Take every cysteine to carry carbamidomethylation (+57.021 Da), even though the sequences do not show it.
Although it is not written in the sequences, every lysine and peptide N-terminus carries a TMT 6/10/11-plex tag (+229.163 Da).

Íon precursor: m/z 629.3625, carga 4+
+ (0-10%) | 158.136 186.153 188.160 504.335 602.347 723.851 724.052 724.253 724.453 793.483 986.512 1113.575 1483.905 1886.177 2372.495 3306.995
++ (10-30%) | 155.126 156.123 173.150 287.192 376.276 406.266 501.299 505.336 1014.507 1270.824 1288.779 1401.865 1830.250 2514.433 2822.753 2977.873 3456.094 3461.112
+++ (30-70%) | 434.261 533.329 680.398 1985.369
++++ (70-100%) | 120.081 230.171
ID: RDEPTGEVLSLVGKLEGTR (weak, 60%) / something unlisted (weak, 40%)
Measured neutral mass: 2513.421 Da
Peak labels: 230.171 = tag ion, 501.299 = b2, 602.347 = a3, 986.512 = a7, 1014.507 = b7, 1113.575 = b8, 1288.779 = y10, 1401.865 = y11, 1483.905 = y12-NH3, 2514.433 = parent

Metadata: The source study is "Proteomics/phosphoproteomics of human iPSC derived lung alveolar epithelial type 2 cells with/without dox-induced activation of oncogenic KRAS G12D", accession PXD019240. The analysed material came from Homo sapiens. Conditions of this sample: strain: iPSC line with NKX2-1 GFP and SFTPC tdTomato reporters; material: iPSC-derived alveolar epithelial type 2 cells; genotype: doxycycline-inducible KRAS G12D in AAVS1; extract: whole proteome; tmt mix: doxycycline vs vehicle. Peptides were produced with trypsin as the protease. Acquisition instrument: Q Exactive HF-X. Charge deconvolution was applied to those fragments whose charge was readable.